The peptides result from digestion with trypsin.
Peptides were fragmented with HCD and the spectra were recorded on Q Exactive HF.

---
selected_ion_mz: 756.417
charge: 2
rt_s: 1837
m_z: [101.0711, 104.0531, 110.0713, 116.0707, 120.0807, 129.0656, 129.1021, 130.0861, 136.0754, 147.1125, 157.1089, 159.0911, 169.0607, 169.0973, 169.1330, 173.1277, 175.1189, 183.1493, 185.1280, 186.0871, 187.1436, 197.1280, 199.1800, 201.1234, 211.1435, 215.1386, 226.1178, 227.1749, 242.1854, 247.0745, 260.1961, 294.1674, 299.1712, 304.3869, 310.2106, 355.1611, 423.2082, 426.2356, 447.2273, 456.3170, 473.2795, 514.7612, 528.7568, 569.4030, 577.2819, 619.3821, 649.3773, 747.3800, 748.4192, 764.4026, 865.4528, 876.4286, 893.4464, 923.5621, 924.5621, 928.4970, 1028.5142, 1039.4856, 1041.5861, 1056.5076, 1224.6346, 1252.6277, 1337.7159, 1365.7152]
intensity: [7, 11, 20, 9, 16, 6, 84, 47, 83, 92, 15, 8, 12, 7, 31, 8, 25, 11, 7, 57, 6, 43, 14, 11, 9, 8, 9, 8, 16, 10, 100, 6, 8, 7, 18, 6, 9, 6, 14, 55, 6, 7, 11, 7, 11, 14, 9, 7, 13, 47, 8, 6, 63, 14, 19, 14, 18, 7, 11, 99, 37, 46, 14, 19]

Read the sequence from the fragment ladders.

Precursor (2+) at m/z 756.417: neutral mass 1510.819 Da.

For the y series, read from the C-terminus and start from water plus a proton (19.018):
y1 147.1125: +128.0947 = K
y2 260.1961: +113.0836 = L/I
y4 456.3170: +196.1209 = a gap that could be P + V
y5 619.3821: +163.0651 = Y
y6 748.4192: +129.0371 = E
From the last y ion to the whole peptide (MH+): 763.41 = an unassigned stretch

b ions: N-terminus first, starting mass one proton (1.007):
b2 294.1674: +293.1601 = a gap that could be H + R
b3 423.2082: +129.0408 = E
b5 649.3773: +226.1691 = maybe L/I + L/I
b6 764.4026: +115.0253 = D
b7 893.4464: +129.0438 = E
b8 1056.5076: +163.0612 = Y
b10 1252.6277: +196.1201 = a gap that could be P + V
b11 1365.7152: +113.0875 = L/I
End of the b ladder to MH+ - H2O: 128.10 = K

Partial sequence: [293.1601]E[226.1691]DEY[196.1201]LK. Each L may be isoleucine.

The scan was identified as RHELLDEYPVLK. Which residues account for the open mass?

- RH: calculated 293.160, observed 293.1601
- LL: calculated 226.168, observed 226.1691
- PV: calculated 196.121, observed 196.1201
The peptide's calculated mass is 1510.814 Da.

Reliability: 0.99
Ions assigned: 110.07 = imm(H) | 129.10 = y1-H2O | 130.09 = y1-NH3 | 136.08 = imm(Y) | 147.11 = y1 | 169.13 = PV-CO internal | 197.13 = PV internal | 199.18 = LL-CO internal | 227.17 = LL internal | 242.19 = y2-H2O | 260.20 = y2 | 294.17 = b2 | 310.21 = PVL internal | 423.21 = b3 | 447.23 = b7 2+ | 456.32 = y4 | 528.76 = b8 2+ | 577.28 = b9 2+ | 619.38 = y5 | 649.38 = b5 | 747.38 = b6-NH3 | 748.42 = y6 | 764.40 = b6 | 865.45 = a7 | 893.45 = b7 | 1028.51 = a8 | 1039.49 = b8-NH3 | 1056.51 = b8 | 1224.63 = a10 | 1252.63 = b10 | 1337.72 = y11-H2O | 1365.72 = b11